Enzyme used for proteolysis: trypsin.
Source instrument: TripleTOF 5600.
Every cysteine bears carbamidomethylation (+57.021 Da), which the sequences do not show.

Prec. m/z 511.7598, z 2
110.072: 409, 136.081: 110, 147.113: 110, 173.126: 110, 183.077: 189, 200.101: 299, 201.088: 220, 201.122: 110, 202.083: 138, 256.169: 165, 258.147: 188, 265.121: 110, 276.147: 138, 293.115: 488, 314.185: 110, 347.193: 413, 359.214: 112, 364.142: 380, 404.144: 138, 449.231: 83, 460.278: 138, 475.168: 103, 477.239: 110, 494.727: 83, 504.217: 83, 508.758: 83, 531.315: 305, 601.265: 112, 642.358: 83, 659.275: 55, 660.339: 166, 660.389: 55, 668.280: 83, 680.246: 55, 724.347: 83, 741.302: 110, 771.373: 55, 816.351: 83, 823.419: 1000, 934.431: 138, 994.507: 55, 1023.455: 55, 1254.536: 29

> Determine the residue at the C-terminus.
It is lysine (K).

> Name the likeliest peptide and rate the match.
AQYEALAEK (near certain, 99%)

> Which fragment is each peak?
{"y1": 147.113, "y3": 347.193, "y4": 460.278, "y5": 531.315, "y7": 823.419, "b2": 200.101, "y2-H2O": 258.147, "b2-NH3": 183.077}

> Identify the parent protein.
Keratin 15 (KRT15, G1T4S1), residues 289 to 297.

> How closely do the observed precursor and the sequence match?
The theoretical value, m/z 511.7613, yields a relative error of -2.9 ppm.